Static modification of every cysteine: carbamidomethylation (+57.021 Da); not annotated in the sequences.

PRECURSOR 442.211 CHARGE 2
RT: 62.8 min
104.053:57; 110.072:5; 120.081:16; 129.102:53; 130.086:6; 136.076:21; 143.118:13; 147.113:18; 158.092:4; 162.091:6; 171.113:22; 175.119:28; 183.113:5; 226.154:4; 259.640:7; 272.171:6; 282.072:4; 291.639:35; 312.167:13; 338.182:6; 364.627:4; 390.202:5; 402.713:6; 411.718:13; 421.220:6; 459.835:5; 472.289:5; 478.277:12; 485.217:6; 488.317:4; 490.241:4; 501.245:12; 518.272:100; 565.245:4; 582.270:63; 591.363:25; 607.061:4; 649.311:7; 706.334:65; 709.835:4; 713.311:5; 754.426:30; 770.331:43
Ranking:
1. LGMPM[+15.9949]YR: confident
PTMs: oxidation on M5
Calculated monoisotopic mass: 882.4092 Da
Intensity explained: 64%
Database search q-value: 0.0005
Stretches of unproven order: none
Ion assignments:
175.119 → y1
338.182 → y2
485.217 → y3
582.270 → y4
291.639 → y4^2+
713.311 → y5
770.331 → y6
171.113 → b2
158.092 → y1-17
421.220 → y3-64
518.272 → y4-64
565.245 → y4-17
259.640 → y4-64^2+
649.311 → y5-64
706.334 → y6-64
143.118 → a2
104.053 → M immonium
136.076 → Y immonium

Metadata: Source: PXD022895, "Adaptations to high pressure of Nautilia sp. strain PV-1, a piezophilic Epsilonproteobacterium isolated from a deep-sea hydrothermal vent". The sample was obtained from Nautilia sp. PV-1. Experimental condition: strain: PV-1; material: cells; genome: NZ_CP026530. The proteins had been digested by trypsin. Data were collected on Q Exactive HF.